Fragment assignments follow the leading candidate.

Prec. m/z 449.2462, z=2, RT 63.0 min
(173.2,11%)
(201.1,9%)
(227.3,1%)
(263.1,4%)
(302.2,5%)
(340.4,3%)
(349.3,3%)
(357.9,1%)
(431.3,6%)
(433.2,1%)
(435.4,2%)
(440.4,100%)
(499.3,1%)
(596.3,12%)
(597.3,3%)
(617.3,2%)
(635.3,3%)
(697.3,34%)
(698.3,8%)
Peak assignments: y2 +PF = 263.1 | y5 +PHV = 596.3 | y6 +T = 697.3 | y6^2 = 349.3 | b2 +SL = 201.1 | b3 +T = 302.2 | b6 +PHV = 635.3 | y6-H2O^2 = 340.4 | b6-H2O = 617.3 | a2 = 173.2 | precursor-H2O^2 = 440.4 | y5 M+1 = 597.3 | y6 M+1 = 698.3
Interpretation: SLTPHVPF
Reliability: confident
Chemical formula: C43H64N10O11; Precursor mass error: +2.5 ppm; Explained intensity: 94%; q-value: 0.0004

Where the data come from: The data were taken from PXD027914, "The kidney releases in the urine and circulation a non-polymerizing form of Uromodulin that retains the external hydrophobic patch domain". Sample species: Homo sapiens. Sample details: method: Orbitrap Fusion Lumos, chymotrypsin digest, CID. Protease for the digest: chymotrypsin. The peptide ions were fragmented by CID. The fragment scans are low resolution (about ±0.5 m/z).